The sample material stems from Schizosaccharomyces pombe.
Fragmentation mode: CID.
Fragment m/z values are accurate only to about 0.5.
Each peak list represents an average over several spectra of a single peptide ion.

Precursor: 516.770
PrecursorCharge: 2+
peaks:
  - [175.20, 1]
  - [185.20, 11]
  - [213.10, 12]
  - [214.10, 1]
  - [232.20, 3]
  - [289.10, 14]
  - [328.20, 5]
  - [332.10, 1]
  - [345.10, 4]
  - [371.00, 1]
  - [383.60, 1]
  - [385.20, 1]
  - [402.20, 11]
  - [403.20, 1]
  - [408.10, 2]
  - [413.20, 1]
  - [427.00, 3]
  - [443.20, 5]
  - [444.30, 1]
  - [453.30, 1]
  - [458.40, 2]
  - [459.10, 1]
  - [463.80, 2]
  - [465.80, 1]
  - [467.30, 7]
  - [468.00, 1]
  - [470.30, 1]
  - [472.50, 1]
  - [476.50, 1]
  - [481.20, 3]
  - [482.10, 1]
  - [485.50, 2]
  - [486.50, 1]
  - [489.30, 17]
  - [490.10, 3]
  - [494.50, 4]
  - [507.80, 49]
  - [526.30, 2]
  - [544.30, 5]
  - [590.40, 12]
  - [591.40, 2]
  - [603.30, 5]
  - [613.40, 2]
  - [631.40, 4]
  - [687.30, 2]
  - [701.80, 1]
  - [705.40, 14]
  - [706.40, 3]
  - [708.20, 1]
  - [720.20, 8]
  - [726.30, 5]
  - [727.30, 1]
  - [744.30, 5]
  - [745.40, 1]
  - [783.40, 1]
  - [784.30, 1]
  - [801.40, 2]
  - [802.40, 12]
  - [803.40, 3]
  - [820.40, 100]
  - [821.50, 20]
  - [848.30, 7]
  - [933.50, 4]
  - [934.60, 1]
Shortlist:
1) VLDDTSIGGR, 99%
PTMs: none | Calculated mass: 1031.5247 Da | Source protein: 3-isopropylmalate dehydrogenase (leu1, P18869) | Location: 334-343
Peak assignments:
232.20	y2
289.10	y3
402.20	y4
489.30	y5
590.40	y6
705.40	y7
820.40	y8
933.50	y9
467.30	y9++
213.10	b2
328.20	b3
443.20	b4
544.30	b5
631.40	b6
744.30	b7
801.40	b8
802.40	y8-H2O
613.40	b6-H2O
726.30	b7-H2O
185.20	a2
603.30	a6
507.80	precursor-H2O++
403.20	y4 M+1
444.30	b4 M+1
490.10	y5 M+1
591.40	y6 M+1
706.40	y7 M+1
727.30	b7-H2O M+1
745.40	b7 M+1
821.50	y8 M+1
934.60	y9 M+1